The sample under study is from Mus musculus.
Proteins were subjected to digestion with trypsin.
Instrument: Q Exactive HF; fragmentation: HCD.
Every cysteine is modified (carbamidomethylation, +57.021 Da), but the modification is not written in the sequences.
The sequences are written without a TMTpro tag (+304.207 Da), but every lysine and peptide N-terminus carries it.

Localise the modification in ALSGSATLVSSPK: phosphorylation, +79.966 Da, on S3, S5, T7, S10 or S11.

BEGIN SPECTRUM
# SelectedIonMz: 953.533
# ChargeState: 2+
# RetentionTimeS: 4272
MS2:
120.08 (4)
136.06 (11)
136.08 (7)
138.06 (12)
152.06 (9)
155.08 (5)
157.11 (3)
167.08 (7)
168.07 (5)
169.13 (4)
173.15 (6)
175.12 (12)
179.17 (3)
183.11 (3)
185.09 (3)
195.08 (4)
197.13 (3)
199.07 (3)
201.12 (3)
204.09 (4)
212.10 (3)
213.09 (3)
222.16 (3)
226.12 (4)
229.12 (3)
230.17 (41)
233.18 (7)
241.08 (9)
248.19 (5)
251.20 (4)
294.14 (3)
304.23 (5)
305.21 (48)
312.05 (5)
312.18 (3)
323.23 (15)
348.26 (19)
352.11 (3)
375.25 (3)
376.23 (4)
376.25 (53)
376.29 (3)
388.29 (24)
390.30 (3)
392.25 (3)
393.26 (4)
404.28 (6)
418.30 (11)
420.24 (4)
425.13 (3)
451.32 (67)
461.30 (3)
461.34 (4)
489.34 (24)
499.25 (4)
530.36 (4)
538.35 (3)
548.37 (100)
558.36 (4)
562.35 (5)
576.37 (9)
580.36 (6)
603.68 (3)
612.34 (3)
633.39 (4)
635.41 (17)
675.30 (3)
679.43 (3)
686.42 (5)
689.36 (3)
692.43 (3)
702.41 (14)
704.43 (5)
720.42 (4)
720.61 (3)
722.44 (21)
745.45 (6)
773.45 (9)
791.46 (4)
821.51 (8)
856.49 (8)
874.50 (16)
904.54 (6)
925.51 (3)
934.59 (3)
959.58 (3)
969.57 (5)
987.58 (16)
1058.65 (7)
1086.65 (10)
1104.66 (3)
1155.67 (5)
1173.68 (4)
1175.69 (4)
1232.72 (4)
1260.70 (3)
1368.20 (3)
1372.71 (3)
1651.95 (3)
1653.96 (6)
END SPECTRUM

Checked against b5 at 720.42 and b6 at 791.46: T7 fits, no fit for S5. Evidence: y4 at 722.44, y5 at 821.51 and y6 at 934.59. Fits T7. Does not fit S10. On the basis of b3 at 576.37, b4 at 633.39 and b6 at 791.46, the site that fits is T7, not S3. The site of modification is T7; the peptide is ALSGSAT(ph)LVSSPK.

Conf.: 0.99
Labelled peaks: 167.08 -> int. SP-H2O; 183.11 -> int. LS-H2O; 185.09 -> int. SP; 201.12 -> int. LS; 305.21 -> cleaved tag; 348.26 -> a1; 376.25 -> b1; 451.32 -> y1; 461.34 -> a2; 489.34 -> b2; 530.36 -> y2-H2O; 548.37 -> y2; 558.36 -> b3-H2O; 576.37 -> b3; 633.39 -> b4; 635.41 -> y3; 692.43 -> a5; 702.41 -> b5-H2O; 704.43 -> y4-H2O; 720.42 -> b5; 722.44 -> y4; 773.45 -> b6-H2O; 791.46 -> b6; 821.51 -> y5; 874.50 -> b7-H3PO4; 904.54 -> precursor-H3PO4^2; 934.59 -> y6; 987.58 -> b8-H3PO4; 1086.65 -> b9-H3PO4; 1173.68 -> b10-H3PO4; 1175.69 -> y9-H3PO4; 1232.72 -> y10-H3PO4; 1260.70 -> b11-H3PO4